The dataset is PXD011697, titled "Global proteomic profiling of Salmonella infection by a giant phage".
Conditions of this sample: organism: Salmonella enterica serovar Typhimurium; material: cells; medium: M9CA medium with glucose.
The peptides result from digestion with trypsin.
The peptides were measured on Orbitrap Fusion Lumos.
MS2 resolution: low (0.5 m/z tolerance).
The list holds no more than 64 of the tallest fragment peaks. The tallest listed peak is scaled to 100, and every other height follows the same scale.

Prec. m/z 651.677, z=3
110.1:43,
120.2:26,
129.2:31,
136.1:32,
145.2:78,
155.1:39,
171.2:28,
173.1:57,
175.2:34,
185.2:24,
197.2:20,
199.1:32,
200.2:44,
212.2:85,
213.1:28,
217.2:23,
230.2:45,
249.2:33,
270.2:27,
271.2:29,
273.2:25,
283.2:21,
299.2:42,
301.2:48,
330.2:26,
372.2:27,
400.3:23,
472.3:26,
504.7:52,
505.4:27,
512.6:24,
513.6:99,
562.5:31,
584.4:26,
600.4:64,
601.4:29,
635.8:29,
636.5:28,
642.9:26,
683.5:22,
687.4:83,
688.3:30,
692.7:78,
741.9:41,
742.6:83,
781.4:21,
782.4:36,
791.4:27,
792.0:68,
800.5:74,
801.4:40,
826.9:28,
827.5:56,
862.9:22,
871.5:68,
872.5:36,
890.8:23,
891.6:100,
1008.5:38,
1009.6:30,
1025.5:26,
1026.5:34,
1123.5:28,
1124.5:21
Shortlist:
1. ATGAAVVLFDHALSPAQER (firm)
Mods: none; Cleavages seen: 14 of 18; Observed mass: 1952.009 Da; Residues the ladder does not order: A1-T2, P15-E18
Fragment annotation:
| m/z | ion |
|---|---|
| 175.2 | y1 |
| 600.4 | y5 |
| 687.4 | y6 |
| 800.5 | y7 |
| 871.5 | y8 |
| 1008.5 | y9 |
| 504.7 | y9^2 |
| 1123.5 | y10 |
| 562.5 | y10^2 |
| 635.8 | y11^2 |
| 692.7 | y12^2 |
| 741.9 | y13^2 |
| 791.4 | y14^2 |
| 826.9 | y15^2 |
| 862.9 | y16^2 |
| 173.1 | b2 |
| 230.2 | b3 |
| 301.2 | b4 |
| 372.2 | b5 |
| 683.5 | b8 |
| 155.1 | b2-H2O |
| 212.2 | b3-H2O |
| 283.2 | b4-H2O |
| 145.2 | a2 |
| 273.2 | a4 |
| 110.1 | H immonium |
| 120.2 | F immonium |
| 601.4 | y5 13C |
| 688.3 | y6 13C |
| 801.4 | y7 13C |
| 872.5 | y8 13C |
| 1009.6 | y9 13C |
| 1124.5 | y10 13C |